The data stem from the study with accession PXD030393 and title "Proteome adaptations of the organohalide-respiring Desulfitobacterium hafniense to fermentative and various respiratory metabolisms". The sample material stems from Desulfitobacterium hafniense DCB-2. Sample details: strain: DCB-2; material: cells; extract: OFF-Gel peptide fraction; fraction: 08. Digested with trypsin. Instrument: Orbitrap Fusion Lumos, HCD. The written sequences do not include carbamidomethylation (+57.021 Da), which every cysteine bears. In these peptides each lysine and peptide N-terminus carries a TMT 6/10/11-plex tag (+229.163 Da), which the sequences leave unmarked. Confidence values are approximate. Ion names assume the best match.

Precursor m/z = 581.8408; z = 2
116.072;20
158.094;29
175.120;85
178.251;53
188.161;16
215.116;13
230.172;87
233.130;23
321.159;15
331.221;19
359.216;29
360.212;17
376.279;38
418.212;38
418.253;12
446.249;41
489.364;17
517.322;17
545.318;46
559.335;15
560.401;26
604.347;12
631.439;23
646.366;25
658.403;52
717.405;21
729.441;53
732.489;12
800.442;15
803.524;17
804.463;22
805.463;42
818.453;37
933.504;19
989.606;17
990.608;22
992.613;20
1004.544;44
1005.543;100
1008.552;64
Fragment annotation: y1-NH3 at 158.094, y1 at 175.120, y2-NH3 at 215.116, cleaved tag at 230.172, a1 at 331.221, b1 at 359.216, a2 at 418.253, b2 at 446.249, b3 at 559.335, y6 at 604.347, b4 at 646.366, b5 at 717.405, b6-H2O at 800.442, y8 at 804.463, b6 at 818.453
First choice: ESLSATLGR
Chance of being right: 99%
Also possible: none
Modifications: only the fixed ones
Precursor error: +9.8 ppm
Cleavages seen: 7 of 8
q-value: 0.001
Organism: Desulfitobacterium hafniense
Observed mass: 1161.667 Da
Residues whose order the peaks leave open: L7-G8